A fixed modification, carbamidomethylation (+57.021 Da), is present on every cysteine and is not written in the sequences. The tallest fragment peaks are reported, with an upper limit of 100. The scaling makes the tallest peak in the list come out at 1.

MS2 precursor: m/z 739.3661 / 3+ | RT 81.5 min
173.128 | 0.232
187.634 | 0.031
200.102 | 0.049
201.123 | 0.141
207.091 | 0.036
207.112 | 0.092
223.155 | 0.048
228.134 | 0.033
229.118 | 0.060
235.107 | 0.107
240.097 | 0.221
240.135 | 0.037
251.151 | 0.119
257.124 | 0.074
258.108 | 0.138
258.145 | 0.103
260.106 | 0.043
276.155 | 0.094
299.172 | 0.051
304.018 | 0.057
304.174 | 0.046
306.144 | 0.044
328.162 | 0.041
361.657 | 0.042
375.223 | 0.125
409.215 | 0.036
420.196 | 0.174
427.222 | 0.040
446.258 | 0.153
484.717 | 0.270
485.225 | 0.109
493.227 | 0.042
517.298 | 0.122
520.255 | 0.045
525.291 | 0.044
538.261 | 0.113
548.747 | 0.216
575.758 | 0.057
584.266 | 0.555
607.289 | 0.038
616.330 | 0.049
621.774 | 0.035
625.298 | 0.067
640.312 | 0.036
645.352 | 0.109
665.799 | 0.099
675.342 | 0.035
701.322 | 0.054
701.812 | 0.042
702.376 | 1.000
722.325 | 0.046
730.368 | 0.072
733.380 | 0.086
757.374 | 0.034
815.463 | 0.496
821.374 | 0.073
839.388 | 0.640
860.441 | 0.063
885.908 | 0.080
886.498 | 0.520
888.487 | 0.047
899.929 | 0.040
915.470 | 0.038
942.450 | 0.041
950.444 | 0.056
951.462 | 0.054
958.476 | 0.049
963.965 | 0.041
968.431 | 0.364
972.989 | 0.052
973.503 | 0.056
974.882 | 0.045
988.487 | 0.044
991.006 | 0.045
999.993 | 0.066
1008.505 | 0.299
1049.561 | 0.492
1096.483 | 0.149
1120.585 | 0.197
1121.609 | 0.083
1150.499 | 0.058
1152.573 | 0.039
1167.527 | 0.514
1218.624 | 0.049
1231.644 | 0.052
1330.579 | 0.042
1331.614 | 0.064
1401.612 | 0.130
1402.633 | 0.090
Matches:
  HLASESDVEQAYALGQAAVEK 99%
Modified residues: none
Formula: C95H150N26O35
Error: +0.4 ppm
Backbone bonds with an ion: 16 of 20
Precursor neutral mass: 2215.076 Da
Peaks accounted for: 702.376 = y7, 839.388 = b8, 584.266 = b11^2, 886.498 = y9, 1167.527 = b11, 815.463 = y8, 1049.561 = y10, 968.431 = b9, 484.717 = b9^2, 240.097 = int. EQ-18, 548.747 = b10^2, 1120.585 = y11, 420.196 = b8^2, 446.258 = y4, 1096.483 = b10, 201.123 = int. VE-28, 258.108 = int. EQ, 1401.612 = b13, 375.223 = y3, 517.298 = y5, 251.151 = b2, 538.261 = b5, 645.352 = y6, 235.107 = int. AY, 258.145 = y2-18, 665.799 = b12^2, 276.155 = y2, 207.112 = int. AY-28, 885.908 = b17^2, 257.124 = int. GQA, 821.374 = b8-18, 730.368 = y14-17^2, 625.298 = b6, 229.118 = int. VE, 1150.499 = b11-17, 575.758 = b11-17^2, 701.322 = b13^2, 1231.644 = y12-17, 299.172 = int. LGQ, 200.102 = int. QA, 616.330 = y12-17^2, 223.155 = a2, 304.174 = b3-18, 520.255 = b5-18, 306.144 = int. AYA, 525.291 = y10^2, 361.657 = b7-18^2, 1330.579 = b12, 328.162 = int. GQAA, 607.289 = b6-18, 409.215 = b4

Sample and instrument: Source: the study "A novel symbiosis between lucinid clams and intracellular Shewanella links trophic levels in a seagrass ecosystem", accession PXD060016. Metaproteomic study of gill tissue from the lucinid clam Loripes orbiculatus collected in intertidal seagrass meadows at two sites, characterising the sulfur-oxidizing symbiont and a novel intracellular Shewanella symbiont. Twenty specimens (10 per site) were analysed. Conditions of this sample: organism: Loripes orbiculatus with symbionts (Candidatus Thiodiazotropha taylori, Shewanella sp.); material: gill tissue; setting: intertidal seagrass sediment. Digestion: trypsin. MS/MS on Q Exactive HF, fragmentation by HCD.